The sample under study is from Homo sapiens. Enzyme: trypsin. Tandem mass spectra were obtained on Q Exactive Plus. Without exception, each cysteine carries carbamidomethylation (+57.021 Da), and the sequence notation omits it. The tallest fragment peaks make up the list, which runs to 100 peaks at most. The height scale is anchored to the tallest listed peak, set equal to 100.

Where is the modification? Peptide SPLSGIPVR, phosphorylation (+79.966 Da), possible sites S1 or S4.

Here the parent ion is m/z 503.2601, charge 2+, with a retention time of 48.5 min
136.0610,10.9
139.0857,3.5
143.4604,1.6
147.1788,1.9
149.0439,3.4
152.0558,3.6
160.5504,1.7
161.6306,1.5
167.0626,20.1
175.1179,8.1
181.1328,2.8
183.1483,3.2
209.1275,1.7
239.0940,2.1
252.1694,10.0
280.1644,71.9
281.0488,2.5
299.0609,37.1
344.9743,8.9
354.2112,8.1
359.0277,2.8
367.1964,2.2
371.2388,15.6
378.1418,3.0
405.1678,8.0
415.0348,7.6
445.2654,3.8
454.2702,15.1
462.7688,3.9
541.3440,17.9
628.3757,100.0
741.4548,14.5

Evidence: b3 at 378.1418, y6 at 628.3757 and y7 at 741.4548. Fits S1. Does not fit S4. Localized to S1: S[Phospho]PLSGIPVR.

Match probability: 99%
Explained peaks:
175.12  y1
280.16  b3-H3PO4
354.21  y3-NH3
367.20  b4-H3PO4
371.24  y3
378.14  b3
454.27  precursor-H3PO4²⁺
541.34  y5
628.38  y6
741.45  y7